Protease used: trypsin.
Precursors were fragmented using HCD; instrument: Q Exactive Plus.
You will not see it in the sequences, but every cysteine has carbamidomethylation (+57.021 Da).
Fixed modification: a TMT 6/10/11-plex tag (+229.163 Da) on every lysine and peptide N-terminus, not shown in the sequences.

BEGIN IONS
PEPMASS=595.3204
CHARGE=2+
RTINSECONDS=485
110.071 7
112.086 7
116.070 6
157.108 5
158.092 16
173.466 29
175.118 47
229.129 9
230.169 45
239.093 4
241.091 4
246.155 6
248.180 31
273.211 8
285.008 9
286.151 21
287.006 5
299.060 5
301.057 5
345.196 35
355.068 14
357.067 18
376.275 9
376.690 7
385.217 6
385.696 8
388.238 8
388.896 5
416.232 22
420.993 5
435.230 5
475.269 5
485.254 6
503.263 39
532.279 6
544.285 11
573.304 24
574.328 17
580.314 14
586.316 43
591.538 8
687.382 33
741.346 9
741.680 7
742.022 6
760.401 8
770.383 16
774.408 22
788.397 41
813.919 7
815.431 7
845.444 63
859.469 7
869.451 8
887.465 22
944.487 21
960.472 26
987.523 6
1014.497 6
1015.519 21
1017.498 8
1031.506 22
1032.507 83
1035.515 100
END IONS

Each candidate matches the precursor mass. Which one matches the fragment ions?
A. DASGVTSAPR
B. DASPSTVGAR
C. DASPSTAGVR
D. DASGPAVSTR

Candidate B. Matched b and y ions: 9 for A, 12 for B, 9 for C and 8 for D.

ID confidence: secure, 99%
Peaks accounted for:
mz,ion
112.086,imm(R-NH3)
157.108,y1-H2O
158.092,y1-NH3
175.118,y1
229.129,y2-NH3
230.169,whole tag
246.155,y2
286.151,y3-NH3
345.196,b1
385.217,y4-NH3
388.238,a2
416.232,b2
475.269,a3
485.254,b3-H2O
503.263,b3
586.316,precursor-H2O 2+
687.382,y7
760.401,a6
770.383,b6-H2O
774.408,y8
788.397,b6
845.444,y9
859.469,a7
869.451,b7-H2O
887.465,b7
944.487,b8
987.523,a9
1015.519,b9